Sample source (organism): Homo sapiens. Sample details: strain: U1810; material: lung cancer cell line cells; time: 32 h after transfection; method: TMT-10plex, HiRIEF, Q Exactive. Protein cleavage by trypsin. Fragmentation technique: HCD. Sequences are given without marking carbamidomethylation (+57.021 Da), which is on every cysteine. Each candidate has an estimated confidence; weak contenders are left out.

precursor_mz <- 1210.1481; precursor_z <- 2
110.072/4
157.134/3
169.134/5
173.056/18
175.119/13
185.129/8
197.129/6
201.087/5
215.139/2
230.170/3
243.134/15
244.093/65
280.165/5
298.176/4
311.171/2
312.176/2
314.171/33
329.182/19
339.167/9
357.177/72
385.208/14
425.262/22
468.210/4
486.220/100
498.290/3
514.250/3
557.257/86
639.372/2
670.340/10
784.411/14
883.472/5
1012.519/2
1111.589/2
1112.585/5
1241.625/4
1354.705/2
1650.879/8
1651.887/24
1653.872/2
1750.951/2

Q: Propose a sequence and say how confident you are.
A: [Carbamyl]-EALEALVPVTIEVEVPFDLHR (prob. 0.99)

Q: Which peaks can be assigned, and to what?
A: 486.220 -> b4, 557.257 -> b5, 357.177 -> b3, 244.093 -> b2, 314.171 -> int ALE, 425.262 -> y3, 329.182 -> a3, 173.056 -> b1, 243.134 -> int LE, 784.411 -> y6, 385.208 -> int ALEA, 175.119 -> y1, 670.340 -> b6, 339.167 -> b3-H2O, 1650.879 -> y14, 185.129 -> int AL, 197.129 -> int VP, 280.165 -> int PVT-H2O, 201.087 -> int EA, 169.134 -> int VP-CO, 883.472 -> y7, 298.176 -> int PVT, 468.210 -> b4-H2O, 110.072 -> immonium H, 157.134 -> int AL-CO, 312.176 -> y2, 1012.519 -> y8, 1111.589 -> y9, 639.372 -> int PVTIEV, 215.139 -> int TI

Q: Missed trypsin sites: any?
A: Missed sites: 0.

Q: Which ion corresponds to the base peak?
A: m/z 486.220 is b4: the first 4 residues (EALE), charge 1+.

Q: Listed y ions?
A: y1, y2, y3, y6, y7, y8, y9 and y14.

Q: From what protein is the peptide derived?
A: Vigilin (HDLBP, Q00341), residues 965 to 985.